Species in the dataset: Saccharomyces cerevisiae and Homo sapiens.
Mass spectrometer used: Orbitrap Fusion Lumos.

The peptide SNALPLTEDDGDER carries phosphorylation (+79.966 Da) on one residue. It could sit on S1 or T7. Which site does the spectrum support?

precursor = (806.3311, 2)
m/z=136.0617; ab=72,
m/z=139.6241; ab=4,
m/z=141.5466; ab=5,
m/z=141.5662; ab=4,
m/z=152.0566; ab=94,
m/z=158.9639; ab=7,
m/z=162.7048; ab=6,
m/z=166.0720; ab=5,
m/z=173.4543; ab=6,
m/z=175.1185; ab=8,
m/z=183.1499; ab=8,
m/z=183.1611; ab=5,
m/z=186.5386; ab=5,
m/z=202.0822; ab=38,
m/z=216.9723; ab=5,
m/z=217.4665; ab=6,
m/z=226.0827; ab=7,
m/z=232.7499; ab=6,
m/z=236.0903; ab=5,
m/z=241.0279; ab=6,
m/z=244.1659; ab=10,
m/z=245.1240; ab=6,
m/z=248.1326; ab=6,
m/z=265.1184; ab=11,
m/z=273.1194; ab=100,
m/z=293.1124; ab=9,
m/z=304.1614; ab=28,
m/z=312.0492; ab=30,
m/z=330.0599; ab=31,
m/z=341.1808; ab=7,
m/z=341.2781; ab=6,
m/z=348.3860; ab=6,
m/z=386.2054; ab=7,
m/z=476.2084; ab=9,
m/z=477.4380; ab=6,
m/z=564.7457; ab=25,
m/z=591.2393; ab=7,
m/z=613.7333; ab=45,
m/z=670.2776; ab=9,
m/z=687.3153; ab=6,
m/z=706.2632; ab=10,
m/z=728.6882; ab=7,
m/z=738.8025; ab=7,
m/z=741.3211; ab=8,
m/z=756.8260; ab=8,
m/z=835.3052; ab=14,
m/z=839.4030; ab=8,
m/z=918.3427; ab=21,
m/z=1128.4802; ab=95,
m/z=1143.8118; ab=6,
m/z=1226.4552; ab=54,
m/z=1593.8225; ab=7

Looking at b3 at 273.1194, y10++ at 613.7333 and y10 at 1226.4552, the match is with T7, not with S1. The site is T7: SNALPLT[Phospho]EDDGDER.

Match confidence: near certain
Peak identities:
- 273.12: b3
- 1128.48: y10-H3PO4
- 1226.46: y10
- 613.73: y10++
- 202.08: b2
- 304.16: y2
- 564.75: y10-H3PO4++
- 918.34: y8-H3PO4
- 835.31: y7
- 706.26: y6
- 670.28: y11++
- 476.21: y4
- 175.12: y1
- 386.21: b4
- 591.24: y5
- 245.12: a3